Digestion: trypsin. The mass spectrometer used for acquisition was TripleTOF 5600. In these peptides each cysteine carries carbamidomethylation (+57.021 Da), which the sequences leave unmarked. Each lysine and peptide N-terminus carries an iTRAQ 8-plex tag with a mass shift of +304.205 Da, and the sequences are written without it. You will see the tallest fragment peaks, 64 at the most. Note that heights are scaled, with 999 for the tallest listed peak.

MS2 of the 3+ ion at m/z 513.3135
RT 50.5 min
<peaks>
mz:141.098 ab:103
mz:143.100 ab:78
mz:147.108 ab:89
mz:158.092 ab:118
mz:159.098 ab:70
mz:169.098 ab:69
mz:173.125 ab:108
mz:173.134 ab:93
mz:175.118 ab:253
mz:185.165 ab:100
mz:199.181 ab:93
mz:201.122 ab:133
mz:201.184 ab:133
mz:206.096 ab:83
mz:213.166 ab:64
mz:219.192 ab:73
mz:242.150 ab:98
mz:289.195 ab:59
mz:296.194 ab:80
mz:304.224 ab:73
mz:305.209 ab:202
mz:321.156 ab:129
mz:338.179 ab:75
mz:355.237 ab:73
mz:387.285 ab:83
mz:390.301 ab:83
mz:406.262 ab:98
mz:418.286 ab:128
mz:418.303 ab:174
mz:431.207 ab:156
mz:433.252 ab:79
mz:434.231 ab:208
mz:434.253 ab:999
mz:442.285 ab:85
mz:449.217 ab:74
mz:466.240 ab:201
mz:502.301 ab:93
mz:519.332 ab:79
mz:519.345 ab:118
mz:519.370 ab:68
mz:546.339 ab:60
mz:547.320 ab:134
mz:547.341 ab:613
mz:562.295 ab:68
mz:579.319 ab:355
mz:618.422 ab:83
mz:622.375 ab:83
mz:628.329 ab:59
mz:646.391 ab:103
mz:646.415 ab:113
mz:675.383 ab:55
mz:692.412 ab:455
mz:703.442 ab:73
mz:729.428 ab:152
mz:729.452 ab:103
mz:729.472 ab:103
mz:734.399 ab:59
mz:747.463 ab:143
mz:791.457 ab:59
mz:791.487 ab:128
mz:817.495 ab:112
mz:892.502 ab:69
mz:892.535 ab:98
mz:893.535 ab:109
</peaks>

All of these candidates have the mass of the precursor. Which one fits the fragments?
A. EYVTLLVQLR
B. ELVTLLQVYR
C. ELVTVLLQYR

Candidate C, ELVTVLLQYR.

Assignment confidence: 0.99
Matched peaks: 158.092 (y1-NH3); 175.118 (y1); 242.150 (int LQ); 321.156 (y2-NH3); 338.179 (y2); 355.237 (int LLQ); 406.262 (a1); 434.253 (b1); 449.217 (y3-NH3); 466.240 (y3); 519.345 (a2); 547.341 (b2); 562.295 (y4-NH3); 579.319 (y4); 618.422 (a3); 646.415 (b3); 675.383 (y5-NH3); 692.412 (y5); 729.452 (b4-H2O); 747.463 (b4); 791.487 (y6); 892.535 (y7); 893.535 (y7 isotope)